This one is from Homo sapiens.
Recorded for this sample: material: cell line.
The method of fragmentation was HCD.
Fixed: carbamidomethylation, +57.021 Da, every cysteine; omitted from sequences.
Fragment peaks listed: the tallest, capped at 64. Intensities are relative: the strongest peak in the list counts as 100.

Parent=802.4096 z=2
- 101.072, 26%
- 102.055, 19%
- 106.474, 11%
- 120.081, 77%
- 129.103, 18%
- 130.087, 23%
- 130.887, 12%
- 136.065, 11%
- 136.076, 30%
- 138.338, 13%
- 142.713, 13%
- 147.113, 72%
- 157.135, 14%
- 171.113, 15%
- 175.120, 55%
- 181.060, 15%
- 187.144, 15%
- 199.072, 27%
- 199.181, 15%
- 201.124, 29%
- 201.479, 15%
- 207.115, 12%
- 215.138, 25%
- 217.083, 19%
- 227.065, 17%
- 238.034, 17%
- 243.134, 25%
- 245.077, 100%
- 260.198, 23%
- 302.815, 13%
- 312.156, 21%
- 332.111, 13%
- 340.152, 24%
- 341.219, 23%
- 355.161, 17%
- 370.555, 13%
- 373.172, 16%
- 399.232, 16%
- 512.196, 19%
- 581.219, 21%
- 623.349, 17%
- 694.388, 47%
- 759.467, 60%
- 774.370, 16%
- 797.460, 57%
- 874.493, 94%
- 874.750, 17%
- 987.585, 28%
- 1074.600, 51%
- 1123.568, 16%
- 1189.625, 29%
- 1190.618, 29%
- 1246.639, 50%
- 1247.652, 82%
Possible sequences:
  EDLGDSLDSVEALLK (prob. 0.99)
Chemical formula: C68H114N16O28; Monoisotopic mass: 1602.7988 Da; Bond coverage: 9 of 14; Source protein: Spectrin alpha chain, non-erythrocytic 1 (SPTAN1, Q13813); Residues whose order the peaks leave open: E1-D2, S9-L13
Peaks accounted for:
- 101.072, 26% (none)
- 102.055, 19% (a1)
- 106.474, 11% (none)
- 120.081, 77% (none)
- 129.103, 18% (y1-H2O)
- 130.087, 23% (y1-NH3)
- 130.887, 12% (none)
- 136.065, 11% (none)
- 136.076, 30% (none)
- 138.338, 13% (none)
- 142.713, 13% (none)
- 147.113, 72% (y1)
- 157.135, 14% (none)
- 171.113, 15% (LG internal)
- 175.120, 55% (none)
- 181.060, 15% (none)
- 187.144, 15% (none)
- 199.072, 27% (none)
- 199.181, 15% (none)
- 201.124, 29% (SL internal)
- 201.479, 15% (none)
- 207.115, 12% (none)
- 215.138, 25% (none)
- 217.083, 19% (a2)
- 227.065, 17% (b2-H2O)
- 238.034, 17% (none)
- 243.134, 25% (none)
- 245.077, 100% (b2)
- 260.198, 23% (y2)
- 302.815, 13% (none)
- 312.156, 21% (none)
- 332.111, 13% (none)
- 340.152, 24% (b3-H2O)
- 341.219, 23% (none)
- 355.161, 17% (none)
- 370.555, 13% (none)
- 373.172, 16% (LGDS internal)
- 399.232, 16% (none)
- 512.196, 19% (b5-H2O)
- 581.219, 21% (none)
- 623.349, 17% (none)
- 694.388, 47% (none)
- 759.467, 60% (y7)
- 774.370, 16% (none)
- 797.460, 57% (none)
- 874.493, 94% (y8)
- 874.750, 17% (none)
- 987.585, 28% (y9)
- 1074.600, 51% (y10)
- 1123.568, 16% (none)
- 1189.625, 29% (y11)
- 1190.618, 29% (none)
- 1246.639, 50% (y12)
- 1247.652, 82% (none)